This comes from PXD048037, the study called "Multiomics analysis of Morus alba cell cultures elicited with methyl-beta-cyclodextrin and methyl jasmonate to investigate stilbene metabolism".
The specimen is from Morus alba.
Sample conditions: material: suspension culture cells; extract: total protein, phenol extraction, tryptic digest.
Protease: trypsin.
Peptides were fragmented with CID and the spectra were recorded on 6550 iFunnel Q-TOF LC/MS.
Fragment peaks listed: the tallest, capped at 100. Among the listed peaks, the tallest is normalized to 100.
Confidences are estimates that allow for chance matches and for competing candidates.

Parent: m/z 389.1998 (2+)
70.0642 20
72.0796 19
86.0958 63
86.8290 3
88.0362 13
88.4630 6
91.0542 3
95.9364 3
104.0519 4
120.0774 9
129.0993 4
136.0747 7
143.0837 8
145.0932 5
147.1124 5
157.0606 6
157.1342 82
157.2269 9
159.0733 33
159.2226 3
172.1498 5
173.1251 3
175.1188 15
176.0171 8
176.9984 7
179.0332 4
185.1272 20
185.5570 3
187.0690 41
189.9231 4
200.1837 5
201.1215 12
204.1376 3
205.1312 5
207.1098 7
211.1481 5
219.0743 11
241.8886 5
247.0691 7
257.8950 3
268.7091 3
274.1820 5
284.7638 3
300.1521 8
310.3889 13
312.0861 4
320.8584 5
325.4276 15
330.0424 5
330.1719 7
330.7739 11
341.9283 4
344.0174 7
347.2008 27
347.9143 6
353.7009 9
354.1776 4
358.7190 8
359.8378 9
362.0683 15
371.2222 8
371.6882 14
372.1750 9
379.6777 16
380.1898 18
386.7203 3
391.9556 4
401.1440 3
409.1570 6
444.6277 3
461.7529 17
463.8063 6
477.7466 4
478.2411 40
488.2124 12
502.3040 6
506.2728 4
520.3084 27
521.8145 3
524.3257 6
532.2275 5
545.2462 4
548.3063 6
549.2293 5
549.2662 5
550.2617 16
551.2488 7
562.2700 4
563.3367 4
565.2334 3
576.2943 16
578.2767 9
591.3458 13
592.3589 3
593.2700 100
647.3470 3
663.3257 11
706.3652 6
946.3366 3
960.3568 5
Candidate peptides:
- ALDMTAR	highly likely
Modified residues: none; Theoretical neutral mass: 776.3851 Da; Precursor mass error: -0.0 ppm; Bonds covered: 5 of 6; Cleavage: one end was not made by the enzyme; Residues whose order the peaks leave open: T5-A6
Fragment ions: 86.10 is imm. L/I; 104.05 is imm. M; 157.13 is a2+; 175.12 is y1+; 185.13 is b2+; 300.15 is b3+; 330.17 is y3-NH3+; 347.20 is y3+; 380.19 is parent-H2O++; 478.24 is y4+; 593.27 is y5+; 706.37 is y6+